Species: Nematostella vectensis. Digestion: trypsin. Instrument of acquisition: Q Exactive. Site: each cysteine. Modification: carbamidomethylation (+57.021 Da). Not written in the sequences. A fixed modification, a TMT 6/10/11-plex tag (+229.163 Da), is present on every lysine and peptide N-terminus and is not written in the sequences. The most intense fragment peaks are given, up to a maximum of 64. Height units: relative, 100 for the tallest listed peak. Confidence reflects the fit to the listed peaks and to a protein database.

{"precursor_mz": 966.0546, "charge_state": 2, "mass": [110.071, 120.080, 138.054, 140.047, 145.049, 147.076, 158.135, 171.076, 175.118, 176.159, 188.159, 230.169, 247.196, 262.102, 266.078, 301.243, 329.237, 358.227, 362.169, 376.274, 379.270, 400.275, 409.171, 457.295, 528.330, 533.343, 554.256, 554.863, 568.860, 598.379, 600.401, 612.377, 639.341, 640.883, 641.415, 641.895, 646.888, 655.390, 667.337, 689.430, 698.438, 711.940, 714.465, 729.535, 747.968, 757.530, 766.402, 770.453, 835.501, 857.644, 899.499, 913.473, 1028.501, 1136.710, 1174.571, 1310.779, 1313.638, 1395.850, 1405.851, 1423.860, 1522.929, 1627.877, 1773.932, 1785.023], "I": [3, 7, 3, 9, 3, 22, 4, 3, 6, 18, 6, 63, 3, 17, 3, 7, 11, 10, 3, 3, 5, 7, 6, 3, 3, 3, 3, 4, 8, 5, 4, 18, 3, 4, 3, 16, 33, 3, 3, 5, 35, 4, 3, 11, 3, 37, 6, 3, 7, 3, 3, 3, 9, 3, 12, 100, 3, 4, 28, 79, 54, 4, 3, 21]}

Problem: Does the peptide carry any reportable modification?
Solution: The answer is no.

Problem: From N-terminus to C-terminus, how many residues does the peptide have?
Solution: Length: 15 residues.

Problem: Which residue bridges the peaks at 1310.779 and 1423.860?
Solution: The observed gap, 113.081, agrees with the residue mass of leucine or isoleucine (L/I), 113.084.

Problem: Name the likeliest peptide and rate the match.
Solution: VAKPPGGASSIVFDQ
Certainty: very high, 99%

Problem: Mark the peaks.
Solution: immonium F = 120.080; y1 = 147.076; tag ion = 230.169; y2 = 262.102; a1 = 301.243; b1 = 329.237; int VFD = 362.169; b2 = 400.275; y3 = 409.171; b7++ = 533.343; b8++ = 568.860; b9++ = 612.377; b10-H2O++ = 646.888; a3 = 729.535; b3 = 757.530; b13++ = 835.501; b8 = 1136.710; y12 = 1174.571; b10 = 1310.779; b11-H2O = 1405.851; b11 = 1423.860; b12 = 1522.929; b14 = 1785.023

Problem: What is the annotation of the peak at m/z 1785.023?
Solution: That peak, m/z 1785.023, is b14: the first 14 residues (VAKPPGGASSIVFD), charge 1+.

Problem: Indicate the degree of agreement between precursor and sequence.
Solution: We calculate m/z 966.0538, so the error is +0.9 ppm.